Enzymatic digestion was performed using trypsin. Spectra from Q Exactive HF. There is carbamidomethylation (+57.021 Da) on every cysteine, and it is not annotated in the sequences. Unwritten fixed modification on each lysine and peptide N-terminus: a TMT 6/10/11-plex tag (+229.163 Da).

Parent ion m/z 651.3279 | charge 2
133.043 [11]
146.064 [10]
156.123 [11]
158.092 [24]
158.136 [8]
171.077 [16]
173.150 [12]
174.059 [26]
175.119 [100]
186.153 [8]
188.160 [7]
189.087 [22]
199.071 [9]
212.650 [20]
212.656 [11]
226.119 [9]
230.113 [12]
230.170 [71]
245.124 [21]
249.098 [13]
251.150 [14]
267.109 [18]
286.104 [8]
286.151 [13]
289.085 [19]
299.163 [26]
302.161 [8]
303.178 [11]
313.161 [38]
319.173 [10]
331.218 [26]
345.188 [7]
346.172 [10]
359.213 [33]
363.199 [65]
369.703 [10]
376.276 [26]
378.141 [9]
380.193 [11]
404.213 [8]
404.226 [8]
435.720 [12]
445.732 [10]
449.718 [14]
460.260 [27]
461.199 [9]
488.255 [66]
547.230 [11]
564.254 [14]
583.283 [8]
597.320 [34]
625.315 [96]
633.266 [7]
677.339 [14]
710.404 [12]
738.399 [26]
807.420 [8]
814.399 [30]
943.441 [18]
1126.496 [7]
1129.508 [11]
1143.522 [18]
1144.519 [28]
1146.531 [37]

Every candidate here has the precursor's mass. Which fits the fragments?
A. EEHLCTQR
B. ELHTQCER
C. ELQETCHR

It is A, EEHLCTQR.

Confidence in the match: 0.99
Fragment annotation: y1 175.119, b3 625.315, cleaved tag 230.170, b2 488.255, a3 597.320, b1 359.213, y6 814.399, a2 460.260, b4 738.399, a1 331.218, y1-NH3 158.092, y7 943.441, int(EH) 267.109, b5^2+ 449.718, y5 677.339, int(HL) 251.150, y4 564.254, y2-NH3 286.151, int(EH-H2O) 249.098, a4 710.404, int(TQ) 230.113, y4-NH3 547.230, Imm-C(cam) 133.043, y2 303.178, int(EHL) 380.193, b4^2+ 369.703, y3 404.226